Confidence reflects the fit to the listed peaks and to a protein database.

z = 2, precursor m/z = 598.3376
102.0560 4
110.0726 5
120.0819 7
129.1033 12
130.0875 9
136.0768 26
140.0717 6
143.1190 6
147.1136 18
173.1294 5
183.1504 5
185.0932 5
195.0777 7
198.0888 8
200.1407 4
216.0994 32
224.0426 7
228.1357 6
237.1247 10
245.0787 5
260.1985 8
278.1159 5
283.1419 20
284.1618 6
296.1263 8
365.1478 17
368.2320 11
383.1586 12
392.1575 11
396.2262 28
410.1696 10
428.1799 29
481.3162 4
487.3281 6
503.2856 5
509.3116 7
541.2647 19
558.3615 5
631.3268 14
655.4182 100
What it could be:
1. (-17.03)-QTTNLPANLLK | confident
Modifications: cyclisation to pyroglutamate on the N-terminus
Precursor mass error: -0.2 ppm
Explained intensity: 67%
Cleavages seen: 6 of 10
Source protein: Uncharacterized protein YceG (yceG, O34809)
Order taken from the database: Q1-N4, N8-L9
Matched peaks:
y1-H2O 129.1033
y1-NH3 130.0875
y1 147.1136
a2 185.0932
b2-H2O 195.0777
TN-H2O internal 198.0888
NL-CO internal 200.1407
TN internal 216.0994
NL internal 228.1357
y2 260.1985
PAN internal 283.1419
b3-H2O 296.1263
NLPA internal 396.2262
b4-H2O 410.1696
b4 428.1799
y4 487.3281
PANLL internal 509.3116
b5 541.2647
y5 558.3615
y6 655.4182

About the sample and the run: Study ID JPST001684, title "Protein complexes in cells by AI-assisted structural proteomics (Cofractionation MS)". The sample is from Bacillus subtilis subsp. subtilis str. 168. Recorded for this sample: strain: 168. Digestion enzyme: trypsin. MS used: Q Exactive.